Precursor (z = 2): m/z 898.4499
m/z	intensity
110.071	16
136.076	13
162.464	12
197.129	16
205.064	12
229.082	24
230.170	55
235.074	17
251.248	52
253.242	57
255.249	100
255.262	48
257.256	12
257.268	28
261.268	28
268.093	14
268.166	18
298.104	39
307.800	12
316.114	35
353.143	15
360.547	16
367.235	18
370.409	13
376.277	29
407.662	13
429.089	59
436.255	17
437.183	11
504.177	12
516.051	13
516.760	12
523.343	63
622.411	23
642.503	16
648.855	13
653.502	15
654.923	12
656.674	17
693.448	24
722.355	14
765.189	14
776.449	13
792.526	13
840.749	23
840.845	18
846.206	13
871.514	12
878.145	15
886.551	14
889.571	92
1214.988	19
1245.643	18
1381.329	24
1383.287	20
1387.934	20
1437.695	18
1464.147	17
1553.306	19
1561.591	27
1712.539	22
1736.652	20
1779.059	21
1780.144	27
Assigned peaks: 229.082: b2, 230.170: tag ion, 268.166: internal PVA, 298.104: b3-H2O, 316.114: b3, 367.235: internal VPVA, 376.277: y1, 523.343: y2, 622.411: y3, 693.448: y4, 792.526: y5, 889.571: y6
Candidate peptides:
1. (+42.01)-ADSM(+15.99)GQC(+57.02)VPVAVFK(+229.16) 99%
Molecular formula: C75[13C]4H127N18[15N]O24S2 | Monoisotopic mass: 1794.8847 Da | Bonds covered: 8 of 13 | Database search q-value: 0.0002 | Protein: GTP-binding nuclear protein Ran (A0A3Q2DE94) | Residues: 2-15 | Precursor neutral mass: 1794.885 Da | Order not shown by the fragments: A1-D2, M4-V8

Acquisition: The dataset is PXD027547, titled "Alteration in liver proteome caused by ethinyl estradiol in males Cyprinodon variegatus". The sample was prepared from Cyprinodon variegatus. Conditions of this sample: run type: fraction series; material: liver; sex: male; TMT mix: 5 ethinyl estradiol 100 ng/L pools and 5 solvent control (DMSO) pools; time: 7 days exposure. The protein sample was treated with trypsin for digestion. The data come from LTQ Orbitrap Elite.